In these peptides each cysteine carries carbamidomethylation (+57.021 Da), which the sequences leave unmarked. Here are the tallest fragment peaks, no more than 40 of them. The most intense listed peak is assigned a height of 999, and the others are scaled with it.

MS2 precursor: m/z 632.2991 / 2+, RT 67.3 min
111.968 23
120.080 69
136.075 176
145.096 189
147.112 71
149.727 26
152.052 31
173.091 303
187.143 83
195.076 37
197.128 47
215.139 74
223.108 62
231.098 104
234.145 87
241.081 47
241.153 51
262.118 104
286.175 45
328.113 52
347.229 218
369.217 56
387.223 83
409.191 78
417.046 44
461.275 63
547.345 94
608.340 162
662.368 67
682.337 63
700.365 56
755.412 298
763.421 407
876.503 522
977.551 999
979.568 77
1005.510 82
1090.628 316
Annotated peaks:
y1	147.112
y2	234.145
y3	347.229
y4	461.275
y5	608.340
y6	755.412
y8	1005.510
b2-H2O	241.081
b3-H2O	328.113
a2	231.098
F immonium	120.080
Y immonium	136.075
Rank 1: EESYFFNISK (0.99)
Formula: C59H82N12O19; Monoisotopic mass: 1262.5819 Da; Error: +1.4 ppm; Explained intensity: 27%; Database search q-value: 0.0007; Protein match: Methionine--tRNA ligase (metG, P67578); Protein positions: 167-176; Species: Staphylococcus aureus; Measured neutral mass: 1262.584 Da; Order taken from the database: S3-Y4

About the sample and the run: Sample source (organism): Staphylococcus aureus. Proteolytic enzyme: trypsin. Instrument used: Orbitrap Fusion Lumos.